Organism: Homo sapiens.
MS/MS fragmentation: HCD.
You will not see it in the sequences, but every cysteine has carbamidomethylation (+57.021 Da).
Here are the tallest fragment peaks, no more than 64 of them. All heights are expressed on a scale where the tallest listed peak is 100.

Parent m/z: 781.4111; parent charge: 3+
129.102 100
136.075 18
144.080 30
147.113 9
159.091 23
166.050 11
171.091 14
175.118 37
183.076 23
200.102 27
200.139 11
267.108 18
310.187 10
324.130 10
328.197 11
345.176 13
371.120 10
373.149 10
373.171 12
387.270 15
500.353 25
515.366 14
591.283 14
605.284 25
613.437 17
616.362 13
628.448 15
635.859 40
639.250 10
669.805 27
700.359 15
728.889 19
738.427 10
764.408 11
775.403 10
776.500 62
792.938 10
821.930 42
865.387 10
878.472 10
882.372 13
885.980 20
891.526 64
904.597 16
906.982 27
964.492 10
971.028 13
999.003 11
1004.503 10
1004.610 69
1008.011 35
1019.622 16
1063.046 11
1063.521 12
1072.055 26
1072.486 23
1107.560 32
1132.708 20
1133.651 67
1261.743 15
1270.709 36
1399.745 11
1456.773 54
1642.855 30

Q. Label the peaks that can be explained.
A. 1004.610 -> y8, 1133.651 -> y9, 891.526 -> y7, 776.500 -> y6, 1456.773 -> y12, 821.930 -> y13(2+), 635.859 -> y10(2+), 175.118 -> y1, 1270.709 -> y10, 1008.011 -> y17(2+), 1107.560 -> y19(2+), 1642.855 -> y13, 906.982 -> y15(2+), 669.805 -> b12(2+), 200.102 -> internal AQ, 500.353 -> y4, 605.284 -> b11(2+), 159.091 -> Imm-W, 728.889 -> y12(2+), 136.075 -> Imm-Y, 267.108 -> internal EH, 613.437 -> y5, 700.359 -> b7, 387.270 -> y3, 373.171 -> internal SDGI, 1063.521 -> y18-NH3(2+), 328.197 -> b3, 1399.745 -> y11, 200.139 -> b2, 999.003 -> y17-H2O(2+), 878.472 -> y14(2+), 964.492 -> y16(2+), 373.149 -> internal WGE, 310.187 -> b3-H2O, 324.130 -> internal GEH, 865.387 -> b15(2+), 775.403 -> p-H2O(3+)

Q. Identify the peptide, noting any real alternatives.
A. KAQSDGIWGEHEIDYILLVR
Probability: 99%
Close rivals: none in contention

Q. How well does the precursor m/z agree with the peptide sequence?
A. Taking 781.4095 as the calculated m/z, the error equals +2.1 ppm.